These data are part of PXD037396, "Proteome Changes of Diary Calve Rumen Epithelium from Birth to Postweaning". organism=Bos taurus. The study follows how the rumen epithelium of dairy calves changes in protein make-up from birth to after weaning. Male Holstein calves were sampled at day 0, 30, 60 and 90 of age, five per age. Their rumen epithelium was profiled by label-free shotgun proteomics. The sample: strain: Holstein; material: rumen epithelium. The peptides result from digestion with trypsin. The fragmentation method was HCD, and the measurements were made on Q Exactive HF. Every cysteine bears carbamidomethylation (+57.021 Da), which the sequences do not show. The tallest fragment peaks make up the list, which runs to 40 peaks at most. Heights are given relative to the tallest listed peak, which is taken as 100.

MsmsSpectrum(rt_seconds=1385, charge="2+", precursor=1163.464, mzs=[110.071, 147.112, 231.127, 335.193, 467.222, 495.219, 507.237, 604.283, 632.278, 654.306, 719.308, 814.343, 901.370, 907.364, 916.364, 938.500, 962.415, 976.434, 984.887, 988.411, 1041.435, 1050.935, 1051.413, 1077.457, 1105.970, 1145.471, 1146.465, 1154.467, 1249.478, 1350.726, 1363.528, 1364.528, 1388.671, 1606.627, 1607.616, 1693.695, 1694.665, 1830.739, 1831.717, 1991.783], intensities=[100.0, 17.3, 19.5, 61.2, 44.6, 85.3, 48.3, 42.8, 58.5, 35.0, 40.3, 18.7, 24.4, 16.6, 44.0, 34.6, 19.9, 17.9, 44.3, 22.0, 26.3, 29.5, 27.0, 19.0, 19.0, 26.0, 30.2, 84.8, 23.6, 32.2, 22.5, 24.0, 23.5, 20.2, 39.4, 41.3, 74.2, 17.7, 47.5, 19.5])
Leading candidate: DELHHSGWN[Deamidated]TCSSCFGDSTK, secure, 99%
Elemental formula: C95H136N28O37S2; Monoisotopic mass: 2324.9063 Da; Matched intensity: 71%; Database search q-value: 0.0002; Protein match: Methanethiol oxidase (SELENBP1, Q2KJ32); Taxon: Bos taurus; Observed mass: 2324.913 Da; Order taken from the database: D1-E2, G7-W8, T10-C11, G16-D17, S18-T19
Peak assignments:
| m/z | ion |
|---|---|
| 110.071 | imm H |
| 147.112 | y1 |
| 335.193 | y3 |
| 495.219 | b4 |
| 507.237 | y5 |
| 604.283 | a5 |
| 632.278 | b5 |
| 654.306 | y6 |
| 719.308 | b6 |
| 814.343 | y7 |
| 901.370 | y8 |
| 907.364 | y16-H2O++ |
| 916.364 | y16++ |
| 962.415 | b8 |
| 984.887 | y17++ |
| 988.411 | y9 |
| 1041.435 | y18++ |
| 1077.457 | b9 |
| 1154.467 | p-H2O++ |
| 1249.478 | y11 |
| 1364.528 | y12 |
| 1607.616 | y14 |
| 1694.665 | y15 |
| 1831.717 | y16 |